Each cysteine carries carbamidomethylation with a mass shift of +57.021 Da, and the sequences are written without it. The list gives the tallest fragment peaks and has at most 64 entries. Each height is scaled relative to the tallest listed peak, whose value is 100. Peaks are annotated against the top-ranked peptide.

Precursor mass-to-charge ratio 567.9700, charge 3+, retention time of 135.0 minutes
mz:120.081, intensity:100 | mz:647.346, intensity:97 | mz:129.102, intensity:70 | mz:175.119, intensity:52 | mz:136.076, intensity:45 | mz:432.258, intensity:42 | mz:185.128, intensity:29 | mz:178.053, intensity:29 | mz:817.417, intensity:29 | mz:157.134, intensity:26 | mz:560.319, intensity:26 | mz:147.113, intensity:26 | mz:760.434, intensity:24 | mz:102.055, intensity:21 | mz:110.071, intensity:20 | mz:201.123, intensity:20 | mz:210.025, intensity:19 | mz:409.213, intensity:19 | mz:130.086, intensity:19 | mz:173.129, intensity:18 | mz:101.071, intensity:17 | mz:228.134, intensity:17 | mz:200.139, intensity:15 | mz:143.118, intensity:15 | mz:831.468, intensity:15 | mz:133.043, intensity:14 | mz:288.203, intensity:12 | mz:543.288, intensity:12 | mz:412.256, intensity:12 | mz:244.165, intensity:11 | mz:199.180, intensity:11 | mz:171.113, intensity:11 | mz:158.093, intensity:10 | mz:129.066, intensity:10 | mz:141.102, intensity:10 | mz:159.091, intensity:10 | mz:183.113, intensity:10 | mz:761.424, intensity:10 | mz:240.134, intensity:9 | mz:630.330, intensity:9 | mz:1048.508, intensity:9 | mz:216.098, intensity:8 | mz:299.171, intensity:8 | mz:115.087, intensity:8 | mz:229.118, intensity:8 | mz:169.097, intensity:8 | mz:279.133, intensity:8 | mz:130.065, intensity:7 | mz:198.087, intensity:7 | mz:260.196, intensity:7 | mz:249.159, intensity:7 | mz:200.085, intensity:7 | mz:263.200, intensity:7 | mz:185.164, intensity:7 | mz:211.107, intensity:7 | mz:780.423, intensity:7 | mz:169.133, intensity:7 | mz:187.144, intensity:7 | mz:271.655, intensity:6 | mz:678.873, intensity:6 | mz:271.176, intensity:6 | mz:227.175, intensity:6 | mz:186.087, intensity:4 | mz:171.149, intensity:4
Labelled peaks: 647.346: y6; 175.119: y1; 432.258: y4; 185.128: b2; 157.134: a2; 560.319: y5; 760.434: y7; 102.055: immonium E; 101.071: immonium Q; 831.468: y8; 133.043: immonium C(cam); 288.203: y2; 543.288: y5-NH3; 412.256: b4; 158.093: y1-NH3; 299.171: internal ALN; 271.655: y5-H2O++; 271.176: y2-NH3
Possible identities:
1) IALNLEGCALSQGSLR | 0.99
Modified residues: only the fixed ones
Precursor error: +0.1 ppm
Matched intensity: 38%
Protein: Opioid growth factor receptor (OGFR, Q9NZT2)
Organism: Homo sapiens
Order taken from the database: I1-A2, L3-N4, L5-C8, G13-S14

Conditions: Taxon: Homo sapiens. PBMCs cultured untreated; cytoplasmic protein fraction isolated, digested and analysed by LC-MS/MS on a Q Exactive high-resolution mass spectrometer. Digestion enzyme: trypsin. How were the ions fragmented? By HCD.